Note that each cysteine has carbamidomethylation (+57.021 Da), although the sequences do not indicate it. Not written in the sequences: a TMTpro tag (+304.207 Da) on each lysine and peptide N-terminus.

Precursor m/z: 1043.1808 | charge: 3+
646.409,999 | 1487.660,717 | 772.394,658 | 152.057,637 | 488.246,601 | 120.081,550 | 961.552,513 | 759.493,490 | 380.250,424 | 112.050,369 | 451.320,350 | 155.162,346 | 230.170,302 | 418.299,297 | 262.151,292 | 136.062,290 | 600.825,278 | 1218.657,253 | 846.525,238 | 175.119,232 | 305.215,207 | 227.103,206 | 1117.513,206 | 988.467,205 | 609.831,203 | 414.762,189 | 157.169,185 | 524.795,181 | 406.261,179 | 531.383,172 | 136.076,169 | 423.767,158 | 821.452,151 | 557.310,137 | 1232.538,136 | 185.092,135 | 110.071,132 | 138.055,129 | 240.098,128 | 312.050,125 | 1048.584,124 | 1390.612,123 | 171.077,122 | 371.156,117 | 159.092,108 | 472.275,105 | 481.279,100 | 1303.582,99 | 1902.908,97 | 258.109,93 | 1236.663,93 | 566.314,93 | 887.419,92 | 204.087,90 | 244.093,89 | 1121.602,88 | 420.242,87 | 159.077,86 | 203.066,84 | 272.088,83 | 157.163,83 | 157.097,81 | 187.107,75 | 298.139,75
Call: LLDLSDSTSVASFPSADETDGNLPESR [0.99]
Monoisotopic mass: 3126.5165 Da; Share of listed intensity explained: 56%; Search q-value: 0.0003; Taxon: Homo sapiens; Observed mass: 3126.521 Da; Order taken from the database: T8-S9, V10-F13, G21-L23, P24-E25
Labelled peaks: {"immonium F": 120.081, "int. PS-CO": 157.097, "int. AS": 159.077, "y1": 175.119, "int. PS": 185.092, "int. SV": 187.107, "int. SD": 203.066, "int. PE": 227.103, "y2": 262.151, "whole tag": 305.215, "int. PSAD": 371.156, "b1": 418.299, "y4": 488.246, "b2": 531.383, "b3": 646.409, "b4": 759.493, "y7": 772.394, "b5": 846.525, "y8": 887.419, "b6": 961.552, "y9": 988.467, "b7": 1048.584, "y10": 1117.513, "b9-H2O": 1218.657, "y11": 1232.538, "b9": 1236.663, "y12": 1303.582, "y13": 1390.612, "y14": 1487.660}

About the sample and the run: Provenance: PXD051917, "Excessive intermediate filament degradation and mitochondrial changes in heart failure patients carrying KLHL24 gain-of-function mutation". Organism: Homo sapiens. Cardiomyocytes were lysed in SDS, reduced, alkylated, digested with trypsin, labelled with TMTpro, pooled and split into 20 high-pH fractions. FFPE heart tissue was digested label-free. Both were run on nanoLC C18 with Orbitrap Exploris 480 DDA. Digestion protease: trypsin. Recorded with HCD fragmentation (instrument: Orbitrap Exploris 480).